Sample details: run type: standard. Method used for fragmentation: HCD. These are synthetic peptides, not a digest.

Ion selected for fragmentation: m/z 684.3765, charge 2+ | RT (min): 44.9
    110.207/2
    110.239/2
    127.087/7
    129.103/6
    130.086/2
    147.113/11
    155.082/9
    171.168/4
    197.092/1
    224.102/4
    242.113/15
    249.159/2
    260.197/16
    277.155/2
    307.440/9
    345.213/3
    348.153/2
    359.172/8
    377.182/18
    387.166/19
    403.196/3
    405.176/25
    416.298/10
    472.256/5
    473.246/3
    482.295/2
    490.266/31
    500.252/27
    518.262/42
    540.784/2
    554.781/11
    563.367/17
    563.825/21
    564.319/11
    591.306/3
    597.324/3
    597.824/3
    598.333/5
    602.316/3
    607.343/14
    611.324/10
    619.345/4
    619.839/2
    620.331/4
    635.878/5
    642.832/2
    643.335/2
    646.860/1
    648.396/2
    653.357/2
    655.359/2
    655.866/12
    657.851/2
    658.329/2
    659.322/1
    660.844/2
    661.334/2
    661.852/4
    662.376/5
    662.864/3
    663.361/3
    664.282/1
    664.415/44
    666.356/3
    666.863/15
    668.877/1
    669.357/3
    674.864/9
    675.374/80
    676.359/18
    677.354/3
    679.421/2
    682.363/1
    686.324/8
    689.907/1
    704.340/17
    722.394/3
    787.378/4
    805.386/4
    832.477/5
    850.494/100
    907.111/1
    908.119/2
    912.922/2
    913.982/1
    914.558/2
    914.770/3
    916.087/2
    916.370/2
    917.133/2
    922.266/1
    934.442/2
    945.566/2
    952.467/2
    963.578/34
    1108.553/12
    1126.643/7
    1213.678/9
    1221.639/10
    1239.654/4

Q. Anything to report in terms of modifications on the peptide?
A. No, nothing to report.

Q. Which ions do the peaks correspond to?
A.
127.087  a(2)
129.103  y(1)-H2O
130.086  y(1)-NH3
147.113  y(1)
155.082  b(2)
224.102  b(3)-H2O
242.113  b(3)
249.159  YI-CO internal
260.197  y(2)
277.155  YI internal
348.153  PSY internal
377.182  a(4)
387.166  b(4)-H2O
405.176  b(4)
416.298  y(3)
482.295  y(7)²⁺
490.266  a(5)
500.252  b(5)-H2O
518.262  b(5)
554.781  b(9)²⁺
563.367  y(4)
563.825  y(8)²⁺
591.306  WTFR internal
598.333  y(9)-H2O²⁺
602.316  b(10)-H2O²⁺
607.343  y(9)²⁺
611.324  b(10)²⁺
646.860  y(10)-H2O²⁺
655.866  y(10)²⁺
664.415  y(5)
675.374  precursor-H2O²⁺
686.324  b(6)-H2O
704.340  b(6)
787.378  b(7)-H2O
805.386  b(7)
832.477  y(6)-H2O
850.494  y(6)
934.442  b(8)-H2O
945.566  y(7)-H2O
963.578  y(7)
1108.553  b(9)
1126.643  y(8)
1213.678  y(9)
1221.639  b(10)

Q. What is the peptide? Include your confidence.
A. GPSYIWTFRLK
Assignment confidence: 99%
Could also be: n/a

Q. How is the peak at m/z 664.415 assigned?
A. m/z: 664.415 | Ion: y(5) | Description: the last 5 residues (TFRLK), charge 1+